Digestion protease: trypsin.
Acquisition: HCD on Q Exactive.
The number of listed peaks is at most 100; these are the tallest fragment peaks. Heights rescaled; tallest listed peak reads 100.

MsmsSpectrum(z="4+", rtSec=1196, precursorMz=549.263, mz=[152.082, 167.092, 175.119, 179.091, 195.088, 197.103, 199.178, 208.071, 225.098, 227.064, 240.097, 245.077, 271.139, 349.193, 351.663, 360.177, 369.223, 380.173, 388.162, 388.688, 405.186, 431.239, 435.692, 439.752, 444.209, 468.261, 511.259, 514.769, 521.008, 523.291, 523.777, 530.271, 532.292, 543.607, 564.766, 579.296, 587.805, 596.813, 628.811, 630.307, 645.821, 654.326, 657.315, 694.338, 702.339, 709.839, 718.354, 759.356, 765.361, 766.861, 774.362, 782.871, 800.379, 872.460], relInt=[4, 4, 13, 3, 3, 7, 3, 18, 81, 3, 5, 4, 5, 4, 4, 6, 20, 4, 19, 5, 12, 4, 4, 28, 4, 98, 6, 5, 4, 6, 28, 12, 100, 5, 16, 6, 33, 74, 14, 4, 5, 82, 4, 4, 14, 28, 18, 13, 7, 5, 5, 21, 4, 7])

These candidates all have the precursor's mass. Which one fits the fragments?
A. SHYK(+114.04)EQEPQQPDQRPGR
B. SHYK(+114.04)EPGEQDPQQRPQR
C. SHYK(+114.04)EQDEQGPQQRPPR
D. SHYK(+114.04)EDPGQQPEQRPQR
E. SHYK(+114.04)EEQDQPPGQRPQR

Option C.

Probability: 99%
Fragment annotation:
175.119  y1 +R
369.223  y3 +PP
439.752  y7^2
468.261  y8^2 +G
532.292  y9^2 +Q
596.813  y10^2 +E
654.326  y11^2 +D
718.354  y12^2 +Q
782.871  y13^2 +E
657.315  y15^3 +YK(+114.04)
225.098  b2 +SH
388.162  b3 +Y
630.307  b4 +K(+114.04)
380.173  b5^2 +E
444.209  b6^2 +Q
431.239  y7-NH3^2
523.777  y9-NH3^2
587.805  y10-H2O^2
709.839  y12-NH3^2
774.362  y13-NH3^2
435.692  b6-NH3^2
197.103  a2
245.077  int. DE